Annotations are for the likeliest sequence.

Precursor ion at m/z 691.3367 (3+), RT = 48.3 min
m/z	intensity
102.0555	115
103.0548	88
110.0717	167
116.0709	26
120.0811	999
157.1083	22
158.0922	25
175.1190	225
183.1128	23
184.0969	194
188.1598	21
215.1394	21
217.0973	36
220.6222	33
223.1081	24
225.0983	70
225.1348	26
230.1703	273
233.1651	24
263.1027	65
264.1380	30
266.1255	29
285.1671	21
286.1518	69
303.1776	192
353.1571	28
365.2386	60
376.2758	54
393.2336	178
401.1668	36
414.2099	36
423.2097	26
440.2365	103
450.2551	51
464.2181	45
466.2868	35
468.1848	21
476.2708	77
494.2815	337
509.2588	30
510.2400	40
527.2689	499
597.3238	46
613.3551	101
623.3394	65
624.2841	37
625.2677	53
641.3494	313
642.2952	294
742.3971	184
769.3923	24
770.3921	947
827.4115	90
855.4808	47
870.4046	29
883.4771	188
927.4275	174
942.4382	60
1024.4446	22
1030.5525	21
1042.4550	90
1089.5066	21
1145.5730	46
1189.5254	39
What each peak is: y1 +R at 175.1190, y2 +Q at 303.1776, y3 +H at 440.2365, y3^2 at 220.6222, y4 +S at 527.2689, y4^2 at 264.1380, y5 +D at 642.2952, y6 +K[Succinyl] at 870.4046, y7 +G at 927.4275, y7^2 at 464.2181, y8 +D at 1042.4550, y9 +F at 1189.5254, b1 +[TMT6plex]-Y at 393.2336, b2 +T at 494.2815, b3 +F at 641.3494, b4 +E at 770.3921, b5 +I at 883.4771, b6 +F at 1030.5525, b7 +D at 1145.5730, y1-18 at 157.1083, y1-17 at 158.0922, y2-18 at 285.1671, y2-17 at 286.1518, y3-17 at 423.2097, y4-18 at 509.2588, y4-17 at 510.2400, y5-18 at 624.2841, y5-17 at 625.2677, y8-18 at 1024.4446, b2-18 at 476.2708, b3-18 at 623.3394, a1 at 365.2386, a2 at 466.2868, a3 at 613.3551, a4 at 742.3971, a5 at 855.4808, int SH at 225.0983, int FD at 263.1027, int HQ at 266.1255, int SHQ at 353.1571, int DGK[Succinyl] at 401.1668, int DSHQ at 468.1848, immonium E at 102.0555, immonium H at 110.0717, immonium F at 120.0811, whole tag at 230.1703
Best hit: [TMT6plex]-YTFEIFDGK[Succinyl]DSHQR - fairly confident
Molecular formula: C90[13C]4H135N22[15N]O30; Calculated monoisotopic mass: 2070.9850 Da; Error: +1.6 ppm; Share of listed intensity explained: 88%; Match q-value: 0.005; Observed mass: 2070.988 Da

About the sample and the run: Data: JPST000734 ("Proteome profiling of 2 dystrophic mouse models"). In terms of species, the sample is from Mus musculus. Conditions of this sample: strain: C57BL/6 background; material: tibialis anterior muscle; health: mixed: healthy and Duchenne muscular dystrophy models; time: 16 weeks of age; multiplexed genotypes: wild type, mdx, mdx52 (3 mice each); fraction: IEF fraction 36. Digestion: trypsin. These are HCD spectra acquired on Q Exactive.